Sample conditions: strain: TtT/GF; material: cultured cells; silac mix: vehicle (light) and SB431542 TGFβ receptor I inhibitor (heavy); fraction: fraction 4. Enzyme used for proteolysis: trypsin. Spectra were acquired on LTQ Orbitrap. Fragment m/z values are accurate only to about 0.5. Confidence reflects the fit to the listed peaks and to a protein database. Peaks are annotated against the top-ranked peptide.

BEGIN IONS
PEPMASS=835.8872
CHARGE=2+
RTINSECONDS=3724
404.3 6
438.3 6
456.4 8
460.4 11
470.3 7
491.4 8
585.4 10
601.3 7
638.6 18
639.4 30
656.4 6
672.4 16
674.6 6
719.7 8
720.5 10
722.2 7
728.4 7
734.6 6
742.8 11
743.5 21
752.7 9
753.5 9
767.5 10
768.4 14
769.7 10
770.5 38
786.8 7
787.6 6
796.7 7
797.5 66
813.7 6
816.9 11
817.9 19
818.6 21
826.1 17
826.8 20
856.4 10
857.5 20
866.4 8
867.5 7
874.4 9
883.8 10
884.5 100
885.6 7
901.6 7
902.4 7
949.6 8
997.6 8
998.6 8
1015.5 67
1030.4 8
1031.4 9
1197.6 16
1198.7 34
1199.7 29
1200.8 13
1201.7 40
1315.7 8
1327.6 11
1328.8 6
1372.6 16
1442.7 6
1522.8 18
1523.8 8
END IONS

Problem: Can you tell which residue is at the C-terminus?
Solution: Arginine (R)

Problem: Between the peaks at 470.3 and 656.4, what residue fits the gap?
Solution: With a residue mass of 186.1, tryptophan (W) matches the gap of 186.1.

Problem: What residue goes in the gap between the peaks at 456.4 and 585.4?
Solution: The step is 129.0; glutamate (E) has residue mass 129.0 and matches it.

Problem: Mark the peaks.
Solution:
m/z 884.5: y(7)
m/z 1015.5: y(8)
m/z 797.5: y(6)
m/z 1201.7: y(9)
m/z 770.5: b(7)-17
m/z 639.4: b(6)-17
m/z 743.5: y(12)^2+
m/z 826.8: prec-18^2+
m/z 857.5: b(8)-17
m/z 1197.6: b(11)-18
m/z 1372.6: y(11)
m/z 585.4: y(4)
m/z 856.4: b(8)-18
m/z 874.4: b(8)
m/z 456.4: y(3)
m/z 1315.7: y(10)
m/z 866.4: y(7)-18
m/z 470.3: b(5)
m/z 885.6: y(7) iso1
m/z 601.3: y(9)^2+
m/z 438.3: y(3)-18
m/z 656.4: b(6)

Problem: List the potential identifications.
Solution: GQLGNWMSPDEFQR[+6.0201] - secure

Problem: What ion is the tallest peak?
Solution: At m/z 884.5: y(7), corresponding to the last 7 residues (SPDEFQR), charge 1+.